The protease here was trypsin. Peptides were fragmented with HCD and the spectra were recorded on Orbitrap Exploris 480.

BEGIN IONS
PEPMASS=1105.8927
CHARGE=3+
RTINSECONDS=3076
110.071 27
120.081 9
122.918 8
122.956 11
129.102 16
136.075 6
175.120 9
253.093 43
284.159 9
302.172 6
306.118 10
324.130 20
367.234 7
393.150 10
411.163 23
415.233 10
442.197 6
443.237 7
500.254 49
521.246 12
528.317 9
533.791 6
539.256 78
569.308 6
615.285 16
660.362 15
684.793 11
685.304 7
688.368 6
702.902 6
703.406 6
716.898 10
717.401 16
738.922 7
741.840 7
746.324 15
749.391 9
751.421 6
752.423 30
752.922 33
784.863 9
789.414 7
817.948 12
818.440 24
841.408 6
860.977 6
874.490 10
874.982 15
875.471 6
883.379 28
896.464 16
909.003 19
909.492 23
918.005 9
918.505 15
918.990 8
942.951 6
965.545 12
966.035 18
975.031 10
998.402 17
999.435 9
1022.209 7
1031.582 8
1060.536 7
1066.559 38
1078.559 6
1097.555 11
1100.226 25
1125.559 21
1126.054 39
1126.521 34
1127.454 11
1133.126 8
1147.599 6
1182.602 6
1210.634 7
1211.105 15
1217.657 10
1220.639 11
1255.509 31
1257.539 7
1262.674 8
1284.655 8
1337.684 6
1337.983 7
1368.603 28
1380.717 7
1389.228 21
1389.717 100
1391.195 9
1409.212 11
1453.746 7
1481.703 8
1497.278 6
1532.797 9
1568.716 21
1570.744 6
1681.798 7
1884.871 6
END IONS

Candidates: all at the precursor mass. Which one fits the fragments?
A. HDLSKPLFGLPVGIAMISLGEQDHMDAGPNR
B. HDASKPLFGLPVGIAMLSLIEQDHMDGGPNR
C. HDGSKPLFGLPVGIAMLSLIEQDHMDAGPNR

Choose B, HDASKPLFGLPVGIAMLSLIEQDHMDGGPNR. Matching the b and y ions to the spectrum gives 3 for A, 33 for B and 3 for C.

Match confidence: 98%
Assigned peaks: 110.071 H immonium; 120.081 F immonium; 175.120 y1+; 253.093 b2+; 306.118 b3-H2O+; 324.130 b3+; 367.234 int(GLPV); 393.150 b4-H2O+; 411.163 b4+; 415.233 int(PLFG); 442.197 y8++; 443.237 y4+; 500.254 y5+; 521.246 b5-H2O+; 528.317 int(PLFGL); 533.791 b10++; 539.256 b5+; 569.308 int(PVGIAM); 615.285 y6+; 660.362 b13++; 684.793 y12++; 716.898 b14++; 717.401 b14++ isotope; 746.324 y7+; 749.391 b7+; 752.423 b15++; 752.922 b15++ isotope; 784.863 y14++; 817.948 b16++; 841.408 y15++; 874.490 b17++; 883.379 y8+; 896.464 b8+; 909.003 b18-H2O++; 909.492 b18-NH3++; 918.005 b18++; 918.505 b18++ isotope; 965.545 b19-H2O++; 966.035 b19-NH3++; 998.402 y9+; 1066.559 b10+; 1100.226 precursor-NH3+++; 1125.559 y21++; 1126.054 y21++ isotope; 1255.509 y11+; 1262.674 b12+; 1368.603 y12+; 1380.717 y26-NH3++; 1389.228 y26++; 1481.703 y13+; 1568.716 y14+; 1681.798 y15+